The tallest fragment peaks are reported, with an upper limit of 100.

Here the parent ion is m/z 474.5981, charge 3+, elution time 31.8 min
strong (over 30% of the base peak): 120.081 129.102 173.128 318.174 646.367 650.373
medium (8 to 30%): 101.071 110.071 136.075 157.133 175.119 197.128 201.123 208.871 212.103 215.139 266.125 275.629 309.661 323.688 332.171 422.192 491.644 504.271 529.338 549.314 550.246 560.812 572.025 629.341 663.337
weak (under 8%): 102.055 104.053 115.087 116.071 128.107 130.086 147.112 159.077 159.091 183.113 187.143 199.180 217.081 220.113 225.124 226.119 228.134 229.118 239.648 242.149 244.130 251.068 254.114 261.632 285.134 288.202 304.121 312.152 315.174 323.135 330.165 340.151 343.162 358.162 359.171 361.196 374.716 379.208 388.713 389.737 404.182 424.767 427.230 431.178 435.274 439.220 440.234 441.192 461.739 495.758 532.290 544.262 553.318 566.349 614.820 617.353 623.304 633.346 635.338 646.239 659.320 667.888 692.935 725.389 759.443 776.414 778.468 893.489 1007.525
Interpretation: FHHQLLPNFLR
Estimated confidence: very strong
Competing matches: n/a
Formula: C68H100N20O14
Calculated monoisotopic mass: 1420.7728 Da
Precursor mass error: -0.2 ppm
Intensity explained: 42%
Backbone bonds with an ion: 9 of 10
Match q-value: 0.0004
Marked peaks:
y5 646.37
Imm-F 120.08
y1 175.12
b5 663.34
b4 550.25
y5^2 323.69
y4 549.31
b5^2 332.17
Imm-H 110.07
b4^2 275.63
Imm-Q 101.07
b3 422.19
y9-NH3^2 560.81
y5-NH3 629.34
y3 435.27
internal PNF 359.17
a5 635.34
y6 759.44
b2 285.13
internal HQL 379.21
y2 288.20
y4-NH3 532.29
b6 776.41
b6^2 388.71
y5-NH3^2 315.17
b3-H2O 404.18
Probably co-isolated: TVELDTLLNDKPIQHR, charge 4, m/z 473.76; its peaks: b2 201.12, b3 330.17, y3 440.23, y4 553.32, y5 650.37, b6 659.32, y6 778.47, y7 893.49

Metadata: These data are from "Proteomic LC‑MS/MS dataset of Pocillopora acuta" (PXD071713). The sample analysed here came from Pocillopora acuta. The sample: material: whole larvae (pool of 10); time: planula larva. Digestion enzyme: trypsin. Mass spectrometer Q Exactive HF, fragmentation HCD.